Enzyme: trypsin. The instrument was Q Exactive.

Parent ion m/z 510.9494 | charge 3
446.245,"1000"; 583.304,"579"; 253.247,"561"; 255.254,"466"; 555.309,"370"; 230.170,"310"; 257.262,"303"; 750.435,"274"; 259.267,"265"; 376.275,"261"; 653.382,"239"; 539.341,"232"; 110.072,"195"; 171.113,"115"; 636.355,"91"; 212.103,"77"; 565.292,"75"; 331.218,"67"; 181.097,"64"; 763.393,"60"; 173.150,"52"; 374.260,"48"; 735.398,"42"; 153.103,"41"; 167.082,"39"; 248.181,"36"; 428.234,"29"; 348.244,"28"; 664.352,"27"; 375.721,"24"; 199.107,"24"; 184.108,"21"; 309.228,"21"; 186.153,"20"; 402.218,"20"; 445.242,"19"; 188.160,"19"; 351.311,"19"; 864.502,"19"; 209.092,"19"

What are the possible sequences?
#1 (tmt)-TDHPTPNYK(tmt) (prob. 99%)

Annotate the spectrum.
ion	m/z
Imm-H	110.072
PT-CO internal	171.113
PT-H2O internal	181.097
PN-CO internal	184.108
PT internal	199.107
PN internal	212.103
intact tag	230.170
b1	331.218
y4++	375.721
y1	376.275
b2-H2O	428.234
b2	446.245
y2	539.341
a3	555.309
b3-H2O	565.292
b3	583.304
y3-NH3	636.355
y3	653.382
y4	750.435
b5-H2O	763.393

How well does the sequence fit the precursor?
With a calculated m/z of 510.9487, the error comes to +1.3 ppm.

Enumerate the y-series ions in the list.
y1, y2, y3 and y4.

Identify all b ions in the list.
b1, b2 and b3.